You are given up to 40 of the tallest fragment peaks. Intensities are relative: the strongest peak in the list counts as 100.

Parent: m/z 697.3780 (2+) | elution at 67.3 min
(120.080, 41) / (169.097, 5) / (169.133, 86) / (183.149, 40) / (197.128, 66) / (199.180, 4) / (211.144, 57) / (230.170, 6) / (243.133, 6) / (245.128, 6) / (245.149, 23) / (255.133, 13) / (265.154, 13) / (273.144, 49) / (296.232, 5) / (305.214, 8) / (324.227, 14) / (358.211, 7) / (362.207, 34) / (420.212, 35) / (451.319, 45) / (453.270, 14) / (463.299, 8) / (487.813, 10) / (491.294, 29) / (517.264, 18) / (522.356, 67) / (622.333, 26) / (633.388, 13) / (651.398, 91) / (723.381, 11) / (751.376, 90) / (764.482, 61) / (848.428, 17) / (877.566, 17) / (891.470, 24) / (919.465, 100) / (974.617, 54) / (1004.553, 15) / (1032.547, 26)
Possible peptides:
1. [+304.2071]-WMEPAIPVF: 99%
Cleavages seen: 7 of 8
Species: Homo sapiens
Peaks accounted for: F immonium = 120.080 | y2 = 265.154 | whole tag = 305.214 | y3 = 362.207 | a1 = 463.299 | b1 = 491.294 | b2 = 622.333 | a3 = 723.381 | b3 = 751.376 | b4 = 848.428 | a5 = 891.470 | b5 = 919.465 | a6 = 1004.553 | b6 = 1032.547

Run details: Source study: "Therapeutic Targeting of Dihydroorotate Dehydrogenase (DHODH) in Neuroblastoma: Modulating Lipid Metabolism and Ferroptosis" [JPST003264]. Derived from Homo sapiens. Sample details: strain: SK-N-BE(2)C; material: cells; medium: DMEM with 10% fetal bovine serum; mixed conditions: Regorafenib vs DMSO vehicle, DHODH shRNA knockdown vs LacZ control; fraction: fraction 7. For digestion, trypsin was used. Fragmentation: HCD; instrument: Orbitrap Fusion Lumos.